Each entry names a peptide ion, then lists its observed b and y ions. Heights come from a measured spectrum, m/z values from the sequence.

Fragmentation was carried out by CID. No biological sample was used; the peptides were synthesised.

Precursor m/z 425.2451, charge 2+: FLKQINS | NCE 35
220.093 [17] = y2
261.160 [44] = b2
333.177 [4] = y3
372.724 [69] = b6++
461.235 [2] = y4
517.313 [4] = b4
589.330 [100] = y5
630.397 [31] = b5
702.414 [6] = y6
744.440 [15] = b6

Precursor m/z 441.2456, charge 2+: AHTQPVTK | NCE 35
147.113 [7] = y1
209.103 [53] = b2
248.160 [7] = y2
347.229 [7] = y3
368.193 [7] = b7++
405.727 [53] = y7++
572.340 [20] = y5
634.331 [7] = b6
673.388 [100] = y6
735.378 [13] = b7

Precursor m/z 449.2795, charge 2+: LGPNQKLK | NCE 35
147.113 [6] = y1
171.113 [4] = b2
260.197 [5] = y2
319.685 [2] = b6++
364.227 [100] = y6++
376.227 [2] = b7++
382.208 [1] = b4
388.292 [5] = y3
392.737 [69] = y7++
510.267 [3] = b5
516.350 [5] = y4
630.393 [4] = y5
638.362 [6] = b6
727.446 [12] = y6
751.446 [14] = b7
784.468 [7] = y7

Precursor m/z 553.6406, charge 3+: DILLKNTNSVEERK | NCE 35
216.632 [1] = y3++
229.118 [13] = b2
303.214 [5] = y2
330.687 [3] = y5++
342.202 [10] = b3
374.203 [4] = y6++
431.225 [2] = y7++
432.257 [7] = y3
455.286 [3] = b4
456.761 [2] = b8++
481.749 [2] = y8++
500.277 [4] = b9++
538.770 [12] = y9++
561.299 [13] = y4
602.818 [29] = y10++
614.333 [1] = b11++
659.360 [50] = y11++
660.367 [13] = y5
678.854 [1] = b12++
697.424 [1] = b6
715.902 [100] = y12++
747.400 [7] = y6
756.904 [5] = b13++
798.472 [2] = b7
861.442 [2] = y7
912.515 [2] = b8
999.547 [3] = b9
1076.533 [2] = y9

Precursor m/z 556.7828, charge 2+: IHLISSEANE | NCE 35
251.150 [8] = b2
262.103 [36] = y2
333.140 [20] = y3
364.234 [19] = b3
390.716 [5] = b7++
426.235 [25] = b8++
462.183 [12] = y4
477.318 [70] = b4
483.256 [100] = b9++
500.241 [10] = y9++
564.350 [12] = b5
636.247 [37] = y6
651.382 [15] = b6
749.331 [6] = y7
780.425 [55] = b7
851.462 [96] = b8
862.415 [4] = y8
965.505 [57] = b9

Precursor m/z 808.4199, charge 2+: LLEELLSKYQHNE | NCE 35
262.103 [4] = y2
356.218 [8] = b3
399.162 [27] = y3
485.261 [19] = b4
509.751 [10] = y8++
527.221 [6] = y4
566.293 [4] = y9++
598.345 [26] = b5
630.815 [10] = y10++
677.872 [43] = b11++
690.284 [43] = y5
695.336 [23] = y11++
711.429 [25] = b6
734.893 [100] = b12++
751.878 [26] = y12++
798.461 [5] = b7
818.379 [18] = y6
905.411 [92] = y7
926.556 [13] = b8
1018.495 [53] = y8
1089.619 [21] = b9
1131.579 [21] = y9
1217.678 [39] = b10
1260.622 [9] = y10
1354.737 [14] = b11
1389.664 [6] = y11

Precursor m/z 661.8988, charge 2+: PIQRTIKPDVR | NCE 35
274.187 [53] = y2
486.267 [2] = y4
613.372 [2] = y10++
614.362 [2] = y5
828.494 [1] = y7
837.531 [4] = b7
1049.610 [100] = b9
1148.679 [2] = b10

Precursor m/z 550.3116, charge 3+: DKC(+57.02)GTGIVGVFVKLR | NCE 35
175.119 [5] = y1
202.584 [2] = b3++
208.653 [3] = y3++
244.129 [7] = b2
258.187 [2] = y4++
288.203 [8] = y2
331.721 [10] = y5++
381.255 [4] = y6++
404.160 [5] = b3
409.766 [9] = y7++
416.298 [15] = y3
444.716 [3] = b9++
459.300 [16] = y8++
461.181 [3] = b4
494.250 [5] = b10++
515.366 [25] = y4
544.353 [8] = y10++
562.229 [3] = b5
567.784 [3] = b11++
594.877 [7] = y11++
617.318 [4] = b12++
619.250 [9] = b6
623.388 [40] = y12++
662.435 [31] = y5
681.366 [8] = b13++
703.403 [100] = y13++
732.334 [11] = b7
737.908 [7] = b14++
761.503 [4] = y6
818.525 [20] = y7
831.403 [3] = b8
888.424 [7] = b9
917.593 [8] = y8
987.493 [3] = b10

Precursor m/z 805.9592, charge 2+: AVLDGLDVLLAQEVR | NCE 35
274.187 [9] = y2
284.197 [1] = b3
399.224 [7] = b4
403.230 [20] = y3
414.751 [4] = y7++
456.245 [7] = b5
464.285 [3] = y8++
521.798 [1] = y9++
531.289 [68] = y4
569.329 [16] = b6
578.340 [4] = y10++
602.326 [100] = y5
606.851 [4] = y11++
664.364 [3] = y12++
684.356 [21] = b7
715.410 [77] = y6
720.906 [21] = y13++
770.441 [11] = y14++
783.425 [68] = b8
828.494 [61] = y7
896.509 [46] = b9
927.562 [20] = y8
1009.593 [55] = b10
1042.589 [36] = y9
1080.630 [43] = b11
1155.673 [7] = y10
1208.688 [19] = b12
1212.695 [16] = y11
1327.722 [12] = y12
1337.731 [11] = b13
1436.800 [22] = b14
1440.806 [3] = y13

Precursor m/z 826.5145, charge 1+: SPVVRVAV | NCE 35
284.160 [21] = b3
383.229 [19] = b4
444.293 [12] = y4
539.330 [100] = b5
543.361 [15] = y5
638.398 [32] = b6
642.430 [9] = y6
709.436 [59] = b7
739.482 [8] = y7

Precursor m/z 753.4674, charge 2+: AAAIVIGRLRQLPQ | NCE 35
244.129 [48] = y2
327.203 [22] = b4
357.213 [9] = y3
376.742 [3] = b8++
426.271 [23] = b5
455.783 [3] = y7++
484.293 [61] = y8++
485.272 [8] = y4
511.335 [39] = b10++
539.355 [11] = b6
540.835 [12] = y9++
575.364 [61] = b11++
590.370 [22] = y10++
596.377 [9] = b7
631.906 [100] = b12++
641.373 [47] = y5
646.912 [9] = y11++
680.433 [92] = b13++
682.430 [9] = y12++
717.949 [23] = y13++
865.562 [12] = b9
910.558 [3] = y7
967.580 [11] = y8
1021.663 [30] = b10
1080.664 [8] = y9
1149.721 [3] = b11
1179.732 [8] = y10
1262.806 [6] = b12
1359.858 [6] = b13

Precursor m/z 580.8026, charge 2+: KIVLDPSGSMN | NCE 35
242.186 [5] = b2
264.101 [9] = y2
341.255 [18] = b3
351.133 [3] = y3
408.155 [7] = y4
449.256 [7] = b9++
454.339 [68] = b4
495.187 [9] = y5
514.776 [32] = b10++
569.366 [100] = b5
592.240 [91] = y6
666.419 [3] = b6
707.266 [76] = y7
753.451 [12] = b7
810.472 [8] = b8
820.351 [34] = y8
897.504 [35] = b9
919.419 [14] = y9
1028.544 [75] = b10